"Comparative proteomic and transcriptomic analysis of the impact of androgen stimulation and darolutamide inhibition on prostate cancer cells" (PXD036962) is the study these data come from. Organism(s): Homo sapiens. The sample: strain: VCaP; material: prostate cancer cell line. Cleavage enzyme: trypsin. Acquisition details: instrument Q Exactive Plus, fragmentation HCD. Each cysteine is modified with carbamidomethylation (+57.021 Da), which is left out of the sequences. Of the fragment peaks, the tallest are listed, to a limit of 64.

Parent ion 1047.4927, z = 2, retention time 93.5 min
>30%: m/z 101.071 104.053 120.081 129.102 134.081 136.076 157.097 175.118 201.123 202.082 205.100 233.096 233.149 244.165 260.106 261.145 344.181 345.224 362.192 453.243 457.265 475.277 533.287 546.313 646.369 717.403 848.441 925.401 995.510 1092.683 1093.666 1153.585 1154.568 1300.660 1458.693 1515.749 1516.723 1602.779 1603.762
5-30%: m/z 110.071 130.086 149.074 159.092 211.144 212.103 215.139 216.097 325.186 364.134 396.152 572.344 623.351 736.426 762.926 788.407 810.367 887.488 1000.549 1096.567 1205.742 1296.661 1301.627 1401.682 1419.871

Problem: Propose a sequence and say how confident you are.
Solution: TMMQSGGTFGTFMAIGMGIR
Reliability: 0.99

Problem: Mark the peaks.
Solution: 175.118 (y1), 345.224 (y3), 533.287 (y5), 646.369 (y6), 717.403 (y7), 848.441 (y8), 995.510 (y9), 1096.567 (y10), 1153.585 (y11), 1300.660 (y12), 1401.682 (y13), 1515.749 (y15), 1602.779 (y16), 233.096 (b2), 364.134 (b3), 205.100 (a2), 202.082 (int. SGG), 216.097 (int. GGT), 101.071 (immonium Q), 104.053 (immonium M), 120.081 (immonium F)

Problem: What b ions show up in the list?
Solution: b2 and b3.

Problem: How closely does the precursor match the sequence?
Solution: m/z calculated: 1047.4856. Resulting error: +6.8 ppm.

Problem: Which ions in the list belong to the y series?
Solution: y1, y3, y5, y6, y7, y8, y9, y10, y11, y12, y13, y15 and y16.

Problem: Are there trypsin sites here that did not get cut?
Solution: No, none.